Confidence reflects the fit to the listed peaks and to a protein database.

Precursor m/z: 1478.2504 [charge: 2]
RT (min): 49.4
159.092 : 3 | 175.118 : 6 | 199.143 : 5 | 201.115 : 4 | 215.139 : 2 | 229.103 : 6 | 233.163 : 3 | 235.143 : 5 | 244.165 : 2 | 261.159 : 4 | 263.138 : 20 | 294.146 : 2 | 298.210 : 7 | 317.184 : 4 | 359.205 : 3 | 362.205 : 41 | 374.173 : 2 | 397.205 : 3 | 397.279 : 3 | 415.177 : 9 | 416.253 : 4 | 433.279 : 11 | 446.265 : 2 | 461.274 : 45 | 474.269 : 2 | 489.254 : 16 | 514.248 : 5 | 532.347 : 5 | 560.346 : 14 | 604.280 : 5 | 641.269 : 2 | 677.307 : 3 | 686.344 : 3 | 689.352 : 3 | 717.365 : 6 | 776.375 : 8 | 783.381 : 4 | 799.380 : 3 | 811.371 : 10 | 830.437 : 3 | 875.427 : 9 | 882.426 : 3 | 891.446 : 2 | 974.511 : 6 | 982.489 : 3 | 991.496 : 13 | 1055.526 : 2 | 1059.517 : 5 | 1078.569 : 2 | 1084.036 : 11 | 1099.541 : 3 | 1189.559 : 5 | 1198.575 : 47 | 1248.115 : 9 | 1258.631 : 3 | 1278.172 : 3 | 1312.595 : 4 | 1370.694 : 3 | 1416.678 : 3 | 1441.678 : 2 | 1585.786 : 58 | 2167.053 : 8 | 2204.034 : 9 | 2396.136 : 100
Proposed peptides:
1. VYVVVPMWPEGLPESGSVQAILDWQR 0.90
Chemical formula: C137H207N33O38S
Error: -4.7 ppm
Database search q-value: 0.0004
Order not fixed by the main ion series: V1-Y2, P6-W8, P9-L12, P13-I21, W24-Q25
Assigned peaks:
159.092: imm. W
175.118: y1
199.143: internal-VV
235.143: a2
263.138: b2
298.210: internal-VVV
362.205: b3
397.205: internal-PEGL
415.177: internal-PMW
433.279: a4
461.274: b4
489.254: y3
514.248: internal-VPMW
532.347: a5
560.346: b5
604.280: y4
641.269: internal-PMWPE
717.365: y5
974.511: b8
982.489: y18-H2O^2+
991.496: y18^2+
1198.575: y21^2+
1248.115: y22^2+
1585.786: y14
2396.136: y21

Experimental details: The sample derives from Arabidopsis thaliana. The study asks how the disordered TPLATE complex subunits AtEH1 and AtEH2 drive biomolecular condensation during clathrin-mediated endocytosis in plants. Proximity labelling with AtEH1 fused to TurboID in Arabidopsis cell suspension cultures identified proximal proteins, compared against a large set of TurboID experiments with unrelated baits. Sample conditions: strain: PSB-D; material: cell suspension culture. Proteolysis: trypsin. MS/MS acquired on Q Exactive.